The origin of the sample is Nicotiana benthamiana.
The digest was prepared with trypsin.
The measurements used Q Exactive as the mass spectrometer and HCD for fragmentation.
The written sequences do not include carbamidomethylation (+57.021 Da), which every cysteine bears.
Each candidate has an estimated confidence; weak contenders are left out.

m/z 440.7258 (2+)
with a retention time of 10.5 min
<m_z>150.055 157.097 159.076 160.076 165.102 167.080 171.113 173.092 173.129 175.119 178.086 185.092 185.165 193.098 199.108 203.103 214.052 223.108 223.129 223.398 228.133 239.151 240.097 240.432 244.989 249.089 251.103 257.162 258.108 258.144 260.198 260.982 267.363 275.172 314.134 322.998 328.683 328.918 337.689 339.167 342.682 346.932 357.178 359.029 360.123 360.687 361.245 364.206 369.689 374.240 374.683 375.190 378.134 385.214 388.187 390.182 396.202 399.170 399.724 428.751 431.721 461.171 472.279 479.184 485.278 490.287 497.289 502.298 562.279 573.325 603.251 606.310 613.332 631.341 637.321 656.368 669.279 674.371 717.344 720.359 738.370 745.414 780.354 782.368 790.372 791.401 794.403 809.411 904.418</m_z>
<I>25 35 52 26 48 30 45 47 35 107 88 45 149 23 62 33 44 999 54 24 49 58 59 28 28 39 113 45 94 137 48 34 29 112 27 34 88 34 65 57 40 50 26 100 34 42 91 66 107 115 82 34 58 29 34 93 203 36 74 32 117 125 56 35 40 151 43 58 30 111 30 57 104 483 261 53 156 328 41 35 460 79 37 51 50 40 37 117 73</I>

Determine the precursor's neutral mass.
Taking the proton mass 1.00728 off the m/z and then multiplying by 2 gives 879.437 Da.

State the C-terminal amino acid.
Lysine, written K.

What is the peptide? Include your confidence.
AATM[Oxidation]ETIK (confident)

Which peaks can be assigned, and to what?
260.198 y2, 337.689 y6-CH4SO++, 360.123 int(TM[Oxidation]E-H2O), 360.687 y6-H2O++, 361.245 y3, 369.689 y6++, 378.134 int(TM[Oxidation]E), 396.202 y7-H2O++, 431.721 parent-H2O++, 472.279 y4-H2O, 479.184 int(TM[Oxidation]ET), 490.287 y4, 573.325 y5-CH4SO, 603.251 b6-H2O, 637.321 y5, 674.371 y6-CH4SO, 720.359 y6-H2O, 738.370 y6, 745.414 y7-CH4SO, 791.401 y7-H2O, 809.411 y7

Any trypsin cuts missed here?
None were missed.

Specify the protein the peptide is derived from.
aminocyclopropanecarboxylate oxidase (LOC104247729, A0A1U7YJF2, Nicotiana sylvestris), residues 18 to 25; number of other genes with the same peptide: 4.

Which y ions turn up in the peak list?
y2, y3, y4, y5, y6 and y7.

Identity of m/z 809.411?
For m/z 809.411, the assignment is y7: the last 7 residues (ATMETIK), charge 1+.